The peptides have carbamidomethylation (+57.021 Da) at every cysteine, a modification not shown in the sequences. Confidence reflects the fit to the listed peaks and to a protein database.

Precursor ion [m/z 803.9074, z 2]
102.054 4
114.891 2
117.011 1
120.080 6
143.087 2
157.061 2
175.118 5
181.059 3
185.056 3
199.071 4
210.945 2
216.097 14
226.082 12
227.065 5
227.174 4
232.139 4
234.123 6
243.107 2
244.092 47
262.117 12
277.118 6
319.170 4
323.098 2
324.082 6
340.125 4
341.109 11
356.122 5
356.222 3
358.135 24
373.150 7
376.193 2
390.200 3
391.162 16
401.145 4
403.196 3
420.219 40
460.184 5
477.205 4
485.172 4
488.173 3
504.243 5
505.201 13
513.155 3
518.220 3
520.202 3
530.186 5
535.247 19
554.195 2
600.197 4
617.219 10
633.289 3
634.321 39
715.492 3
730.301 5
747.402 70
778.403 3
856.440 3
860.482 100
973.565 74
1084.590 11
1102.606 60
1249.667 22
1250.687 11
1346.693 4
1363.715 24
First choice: NENFEIIIVDTSGR
Est. probability: 99%
Mods: none; Elemental formula: C69H111N19O25; Calculated monoisotopic mass: 1605.7999 Da; Mass error: +0.2 ppm; Intensity explained: 89%; Bond coverage: 12 of 13; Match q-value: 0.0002; Neutral mass: 1605.800 Da; Order taken from the database: N1-E2
Peak annotations:
  102.05 imm(E)
  120.08 imm(F)
  175.12 y1
  216.10 a2
  226.08 b2-H2O
  227.07 b2-NH3
  227.17 internal-II
  232.14 y2
  234.12 internal-NF-CO
  244.09 b2
  262.12 internal-NF
  277.12 internal-FE
  319.17 y3
  340.13 b3-H2O
  341.11 b3-NH3
  358.14 b3
  373.15 internal-ENF-H2O
  390.20 internal-FEI
  391.16 internal-ENF
  403.20 y4-NH3
  420.22 y4
  477.21 a4
  488.17 b4-NH3
  504.24 internal-NFEI
  505.20 b4
  518.22 y5-NH3
  520.20 internal-ENFE
  535.25 y5
  617.22 b5-NH3
  634.32 y6
  730.30 b6-NH3
  747.40 y7
  860.48 y8
  973.57 y9
  1084.59 y10-H2O
  1102.61 y10
  1249.67 y11
  1346.69 y12-NH3
  1363.72 y12

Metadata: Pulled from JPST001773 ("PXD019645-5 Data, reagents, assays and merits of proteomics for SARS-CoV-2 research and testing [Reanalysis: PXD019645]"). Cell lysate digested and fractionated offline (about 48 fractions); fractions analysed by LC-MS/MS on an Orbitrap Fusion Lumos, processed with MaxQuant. Cleavage enzyme: trypsin. The instrument used was Orbitrap Fusion Lumos.